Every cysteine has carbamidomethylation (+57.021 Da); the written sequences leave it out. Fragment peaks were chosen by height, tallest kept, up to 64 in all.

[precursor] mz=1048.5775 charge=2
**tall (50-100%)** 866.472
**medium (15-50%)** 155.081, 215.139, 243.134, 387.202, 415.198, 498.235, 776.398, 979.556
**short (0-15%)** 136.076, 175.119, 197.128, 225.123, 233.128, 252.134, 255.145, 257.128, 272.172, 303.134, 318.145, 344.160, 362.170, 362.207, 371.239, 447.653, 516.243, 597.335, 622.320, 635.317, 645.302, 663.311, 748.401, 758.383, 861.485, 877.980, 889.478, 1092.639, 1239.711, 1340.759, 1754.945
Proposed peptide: ELVPGPYTFLLPATPEVPR 99%
PTMs: none | Formula: C100H154N22O27 | Calculated mass: 2095.1354 Da | Share of listed intensity explained: 76% | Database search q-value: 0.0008 | Source protein: Translation factor SUA5 (Synpcc7942_2350, Q31KN9) | Order not fixed by the main ion series: E1-L2, P4-Y7, P12-T14, P15-E16
Identified fragments:
136.076  immonium Y
155.081  int(PG)
175.119  y1
197.128  int(VP)
215.139  a2
225.123  b2-H2O
243.134  b2
252.134  int(PGP)
255.145  y2-NH3
272.172  y2
318.145  int(GPY)
344.160  int(PYT-H2O)
362.170  int(PYT)
362.207  int(TFL)
371.239  y3
415.198  int(PGPY)
516.243  int(PGPYT)
597.335  y5
622.320  int(PYTFL)
663.311  int(PGPYTF)
866.472  y8
877.980  y16++
979.556  y9
1092.639  y10
1239.711  y11
1340.759  y12
1754.945  y16

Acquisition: Taxon: Synechococcus elongatus PCC 7942 = FACHB-805. The sample: strain: PCC 7942; material: isolated thylakoid membranes; genotype: wild type; medium: BG11; treatment: growth light (40 µmol photons m-2 s-1); time: 14 days. Enzymatic digestion was performed using trypsin. Spectra from Q Exactive.